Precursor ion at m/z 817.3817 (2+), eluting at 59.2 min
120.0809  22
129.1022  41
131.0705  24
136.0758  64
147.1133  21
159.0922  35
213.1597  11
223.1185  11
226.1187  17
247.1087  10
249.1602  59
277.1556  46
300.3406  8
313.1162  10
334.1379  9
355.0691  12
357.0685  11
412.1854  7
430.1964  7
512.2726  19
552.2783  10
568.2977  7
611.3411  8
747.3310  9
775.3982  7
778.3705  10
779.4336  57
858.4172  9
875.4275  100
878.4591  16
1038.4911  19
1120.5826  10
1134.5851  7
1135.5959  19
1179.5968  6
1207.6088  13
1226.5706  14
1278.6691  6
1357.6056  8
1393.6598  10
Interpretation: YLMSTYPPESFGNK (prob. 99%)
PTMs: none
Bonds covered: 7 of 13
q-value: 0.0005
Fragment matches: imm(F) 120.0809 | y1-H2O 129.1022 | imm(Y) 136.0758 | y1 147.1133 | a2 249.1602 | b2 277.1556 | y5 552.2783 | y7 778.3705 | y8 875.4275 | y9 1038.4911 | y11 1226.5706 | y12 1357.6056

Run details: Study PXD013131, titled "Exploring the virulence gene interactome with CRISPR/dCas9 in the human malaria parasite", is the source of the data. This one is from Plasmodium falciparum 3D7. The study identifies proteins associated with var virulence gene regulatory elements in Plasmodium falciparum by targeting a tagged, catalytically inactive Cas9 to var promoters or introns, cross-linking, and immunoprecipitating chromatin for label-free proteomics. A non-targeted dCas9 strain served as background control, with replicate immunoprecipitations per strain. Recorded for this sample: strain: 3D7. Protein digestion was performed with trypsin. Setup: Q Exactive HF-X, HCD.